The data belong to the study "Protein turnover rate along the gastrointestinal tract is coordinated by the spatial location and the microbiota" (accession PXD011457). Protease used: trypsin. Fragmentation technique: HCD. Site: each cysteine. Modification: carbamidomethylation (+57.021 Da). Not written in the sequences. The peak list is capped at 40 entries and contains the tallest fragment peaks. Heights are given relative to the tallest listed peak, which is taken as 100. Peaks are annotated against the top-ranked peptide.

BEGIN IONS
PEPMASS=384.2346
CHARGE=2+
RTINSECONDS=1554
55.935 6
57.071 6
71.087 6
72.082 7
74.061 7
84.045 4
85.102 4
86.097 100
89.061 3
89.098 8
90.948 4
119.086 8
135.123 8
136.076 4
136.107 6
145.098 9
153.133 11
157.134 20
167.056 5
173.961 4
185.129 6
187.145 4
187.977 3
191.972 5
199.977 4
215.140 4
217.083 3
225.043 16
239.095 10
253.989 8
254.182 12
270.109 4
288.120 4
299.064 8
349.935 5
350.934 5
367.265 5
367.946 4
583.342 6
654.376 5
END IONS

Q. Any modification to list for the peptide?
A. Yes, report a heavy SILAC label on K7.

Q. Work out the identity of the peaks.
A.
y1 +K(+6) 153.133
y2 +T 254.182
y3 +L 367.265
y5 +TD 583.342
y6 +A 654.376
b2 +LA 185.129
y1-H2O 135.123
y1-NH3 136.107
a2 157.134
internal LT-CO 187.145
internal LT 215.140
internal TD 217.083
internal ATD-H2O 270.109
internal ATD 288.120
T immonium 74.061
L/I immonium 86.097

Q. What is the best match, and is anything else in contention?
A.
- LATDLTK(+6) (confidence 99%)

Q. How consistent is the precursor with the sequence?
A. That is an error of +1.9 ppm, since the calculated m/z is 384.2339.

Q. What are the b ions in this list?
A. b2.

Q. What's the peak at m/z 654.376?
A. You are looking at y6 at m/z 654.376, which corresponds to the last 6 residues (ATDLTK), charge 1+.

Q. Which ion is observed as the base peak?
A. That peak, m/z 86.097, is L/I immonium: the immonium ion of leucine or isoleucine.